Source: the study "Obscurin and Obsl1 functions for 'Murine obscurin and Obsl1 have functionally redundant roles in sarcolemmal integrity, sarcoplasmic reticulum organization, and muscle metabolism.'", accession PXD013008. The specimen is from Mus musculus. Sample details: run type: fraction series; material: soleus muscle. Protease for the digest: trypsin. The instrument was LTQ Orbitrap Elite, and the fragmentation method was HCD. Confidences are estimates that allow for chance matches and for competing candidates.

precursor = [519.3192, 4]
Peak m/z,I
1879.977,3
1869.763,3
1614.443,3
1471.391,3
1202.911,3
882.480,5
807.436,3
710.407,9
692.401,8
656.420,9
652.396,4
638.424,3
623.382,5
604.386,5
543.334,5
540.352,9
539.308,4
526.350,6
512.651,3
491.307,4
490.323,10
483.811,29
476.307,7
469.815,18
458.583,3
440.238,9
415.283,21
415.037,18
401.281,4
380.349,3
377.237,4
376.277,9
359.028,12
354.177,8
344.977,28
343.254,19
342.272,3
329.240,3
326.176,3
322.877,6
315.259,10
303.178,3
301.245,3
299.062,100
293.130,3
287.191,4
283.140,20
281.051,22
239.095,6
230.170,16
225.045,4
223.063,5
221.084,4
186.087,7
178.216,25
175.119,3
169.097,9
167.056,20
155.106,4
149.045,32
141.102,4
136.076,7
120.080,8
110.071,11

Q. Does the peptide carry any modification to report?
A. Yes. The peptide carries the following: a TMT 6/10/11-plex tag on the N-terminus and a TMT 6/10/11-plex tag on K1.

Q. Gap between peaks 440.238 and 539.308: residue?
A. The separation is 99.070, consistent with valine (V) at residue mass 99.068.

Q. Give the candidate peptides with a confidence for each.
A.
1) [TMT6plex]-K[TMT6plex]LEHLITELVHQR [99%]

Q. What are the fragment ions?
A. 110.071: H immonium, 175.119: y1+, 230.170: cleaved tag, 303.178: y2+, 322.877: b4+++, 415.283: b3++, 440.238: y3+, 483.811: b4++, 539.308: y4+, 540.352: b5++, 652.396: y5+, 882.480: y7+